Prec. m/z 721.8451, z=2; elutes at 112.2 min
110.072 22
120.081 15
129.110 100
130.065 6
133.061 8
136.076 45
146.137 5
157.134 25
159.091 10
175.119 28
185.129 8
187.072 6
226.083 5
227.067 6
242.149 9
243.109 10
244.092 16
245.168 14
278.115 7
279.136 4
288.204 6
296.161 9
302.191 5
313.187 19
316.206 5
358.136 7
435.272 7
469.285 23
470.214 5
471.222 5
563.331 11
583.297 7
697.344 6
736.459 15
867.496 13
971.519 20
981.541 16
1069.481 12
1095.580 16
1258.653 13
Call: HFNALGGWGELQN
Confidence in the match: 90%
Chemical formula: C65H91N19O19
Theoretical neutral mass: 1441.6739 Da
Precursor error: +1.2 ppm
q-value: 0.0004
Protein: Leukotriene A-4 hydrolase (LTA4H, P09960)
Residues: 340-352
Protein's organism: Homo sapiens
Precursor neutral mass: 1441.676 Da
Order not shown by the fragments: H1-A4, W8-E10, L11-Q12
Peak annotations: [(110.072, "imm. H"), (120.081, "imm. F"), (133.061, "y1"), (159.091, "imm. W"), (243.109, "y2-H2O"), (244.092, "y2-NH3"), (470.214, "b4"), (583.297, "b5"), (697.344, "b7"), (1069.481, "b10")]

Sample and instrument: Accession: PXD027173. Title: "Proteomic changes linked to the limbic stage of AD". The sample was sourced from Homo sapiens. Digestion: trypsin. Fragmentation by HCD; spectra measured on Q Exactive HF.